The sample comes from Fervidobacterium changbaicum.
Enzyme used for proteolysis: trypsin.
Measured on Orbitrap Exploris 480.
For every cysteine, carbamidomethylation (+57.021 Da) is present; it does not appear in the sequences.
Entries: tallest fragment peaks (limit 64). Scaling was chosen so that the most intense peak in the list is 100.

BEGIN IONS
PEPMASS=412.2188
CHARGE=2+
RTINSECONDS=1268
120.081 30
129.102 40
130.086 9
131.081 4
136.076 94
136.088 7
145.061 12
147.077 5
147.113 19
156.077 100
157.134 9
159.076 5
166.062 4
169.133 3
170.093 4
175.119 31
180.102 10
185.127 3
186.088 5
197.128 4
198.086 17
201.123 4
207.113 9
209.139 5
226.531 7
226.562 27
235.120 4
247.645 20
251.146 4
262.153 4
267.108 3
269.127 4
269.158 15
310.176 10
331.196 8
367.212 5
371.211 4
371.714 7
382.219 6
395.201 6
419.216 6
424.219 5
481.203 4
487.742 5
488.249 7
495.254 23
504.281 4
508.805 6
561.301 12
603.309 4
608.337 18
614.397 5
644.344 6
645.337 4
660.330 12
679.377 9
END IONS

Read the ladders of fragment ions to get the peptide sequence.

The neutral mass calculated from the precursor m/z 412.2188 and charge 2+ is 822.423 Da.

y ions: C-terminus first, starting mass water plus a proton (19.018):
y1 147.113: +128.095 = K
y2 310.176: +163.063 = Y
y3 424.219: +114.043 = N
y4 495.254: +71.035 = A
y5 608.337: +113.083 = L/I
y6 679.377: +71.040 = A
The gap from the last y ion to the whole peptide (MH+) is 144.05, which corresponds to possibly G + S (order not shown)

Reading, N- to C-terminus: <144.05>ALANYK (unresolved stretches are given as masses). Read L as L or I.

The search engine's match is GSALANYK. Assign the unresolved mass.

The gap of 144.05 is GS, calculated 144.053.
The whole peptide comes to 822.424 Da, against 822.423 measured.

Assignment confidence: 99%
Peak assignments:
y1: 147.11
y2: 310.18
y3: 424.22
y4: 495.25
y5: 608.34
y6: 679.38
b2: 145.06
y1-18: 129.10
y1-17: 130.09
b3-18: 198.09
imm. Y: 136.08